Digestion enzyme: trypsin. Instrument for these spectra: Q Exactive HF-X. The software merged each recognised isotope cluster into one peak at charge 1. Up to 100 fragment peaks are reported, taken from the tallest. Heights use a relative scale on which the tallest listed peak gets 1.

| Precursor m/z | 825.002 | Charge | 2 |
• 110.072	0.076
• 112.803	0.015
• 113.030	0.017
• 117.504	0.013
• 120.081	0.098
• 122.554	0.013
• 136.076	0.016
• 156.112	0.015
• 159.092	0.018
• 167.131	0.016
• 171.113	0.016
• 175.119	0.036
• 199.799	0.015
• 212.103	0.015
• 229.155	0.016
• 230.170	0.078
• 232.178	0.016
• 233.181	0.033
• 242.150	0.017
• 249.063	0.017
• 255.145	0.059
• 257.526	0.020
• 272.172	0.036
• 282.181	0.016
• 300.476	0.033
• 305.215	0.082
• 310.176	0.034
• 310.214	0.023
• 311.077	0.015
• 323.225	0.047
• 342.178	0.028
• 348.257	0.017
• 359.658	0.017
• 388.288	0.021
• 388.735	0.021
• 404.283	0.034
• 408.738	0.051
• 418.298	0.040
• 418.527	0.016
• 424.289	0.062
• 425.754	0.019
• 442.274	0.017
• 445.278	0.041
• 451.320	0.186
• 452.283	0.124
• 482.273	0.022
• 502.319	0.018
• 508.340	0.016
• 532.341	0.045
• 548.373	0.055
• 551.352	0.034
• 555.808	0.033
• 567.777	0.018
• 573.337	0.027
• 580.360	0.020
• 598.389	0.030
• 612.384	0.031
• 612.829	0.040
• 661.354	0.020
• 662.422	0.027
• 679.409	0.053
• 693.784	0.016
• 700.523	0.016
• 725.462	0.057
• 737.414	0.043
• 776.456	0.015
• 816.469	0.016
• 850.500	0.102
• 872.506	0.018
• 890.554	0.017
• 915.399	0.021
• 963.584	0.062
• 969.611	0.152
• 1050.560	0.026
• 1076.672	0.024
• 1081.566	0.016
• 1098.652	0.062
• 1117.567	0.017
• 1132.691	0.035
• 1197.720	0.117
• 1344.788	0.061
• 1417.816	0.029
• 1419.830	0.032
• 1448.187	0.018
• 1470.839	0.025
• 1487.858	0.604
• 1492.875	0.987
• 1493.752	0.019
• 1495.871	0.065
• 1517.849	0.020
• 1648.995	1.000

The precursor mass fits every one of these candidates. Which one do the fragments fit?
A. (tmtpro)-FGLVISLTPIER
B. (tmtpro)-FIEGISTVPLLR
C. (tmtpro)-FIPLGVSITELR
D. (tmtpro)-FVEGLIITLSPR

Answer: D, (tmtpro)-FVEGLIITLSPR. Totals of matched b and y ions: 3 for A, 3 for B, 4 for C and 12 for D.

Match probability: 0.99
Identified fragments:
- y1, 175.119
- y2, 272.172
- y5, 573.337
- y9, 969.611
- y10, 1098.652
- y11, 1197.720
- b1, 452.283
- b2, 551.352
- b4, 737.414
- b5, 850.500
- b6, 963.584
- b7, 1076.672
- y2-NH3, 255.145
- y3-NH3, 342.178
- a1, 424.289
- parent, 1648.995
- imm. F, 120.081
- whole tag, 305.215